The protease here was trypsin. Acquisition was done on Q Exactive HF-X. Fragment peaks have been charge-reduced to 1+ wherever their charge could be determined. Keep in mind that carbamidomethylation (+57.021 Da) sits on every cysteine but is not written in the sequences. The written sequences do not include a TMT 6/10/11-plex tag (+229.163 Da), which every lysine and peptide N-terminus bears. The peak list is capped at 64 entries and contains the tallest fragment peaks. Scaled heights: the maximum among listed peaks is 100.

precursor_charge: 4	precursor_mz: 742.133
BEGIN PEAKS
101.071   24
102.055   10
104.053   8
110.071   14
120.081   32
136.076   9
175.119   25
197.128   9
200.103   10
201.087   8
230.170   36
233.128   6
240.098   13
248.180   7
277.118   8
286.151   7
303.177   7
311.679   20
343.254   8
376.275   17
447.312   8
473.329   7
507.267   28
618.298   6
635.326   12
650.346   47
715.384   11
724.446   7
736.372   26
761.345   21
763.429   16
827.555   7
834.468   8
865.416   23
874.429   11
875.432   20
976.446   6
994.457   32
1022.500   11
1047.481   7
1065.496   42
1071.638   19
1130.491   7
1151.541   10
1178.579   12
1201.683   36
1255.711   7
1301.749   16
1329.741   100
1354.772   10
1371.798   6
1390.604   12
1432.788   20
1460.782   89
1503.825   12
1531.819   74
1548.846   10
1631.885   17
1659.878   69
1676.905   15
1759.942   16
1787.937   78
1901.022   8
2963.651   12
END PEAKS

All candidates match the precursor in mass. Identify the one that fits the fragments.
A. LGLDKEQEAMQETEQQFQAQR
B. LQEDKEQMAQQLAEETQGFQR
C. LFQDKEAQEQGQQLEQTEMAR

Candidate B, LQEDKEQMAQQLAEETQGFQR.

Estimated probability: 99%
What each peak is:
* 175.119 = y1
* 303.177 = y2
* 507.267 = y4
* 635.326 = y5
* 736.372 = y6
* 865.416 = y7
* 994.457 = y8
* 1065.496 = y9
* 1178.579 = y10
* 343.254 = b1
* 715.384 = b4
* 1201.683 = b6
* 1329.741 = b7
* 1460.782 = b8
* 1531.819 = b9
* 1659.878 = b10
* 1787.937 = b11
* 1901.022 = b12
* 286.151 = y2-NH3
* 618.298 = y5-NH3
* 976.446 = y8-H2O
* 1047.481 = y9-H2O
* 1301.749 = a7
* 1432.788 = a8
* 1503.825 = a9
* 1631.885 = a10
* 1759.942 = a11
* 200.103 = int. AQ
* 201.087 = int. AE
* 101.071 = imm Q
* 102.055 = imm E
* 104.053 = imm M
* 120.081 = imm F
* 230.170 = intact tag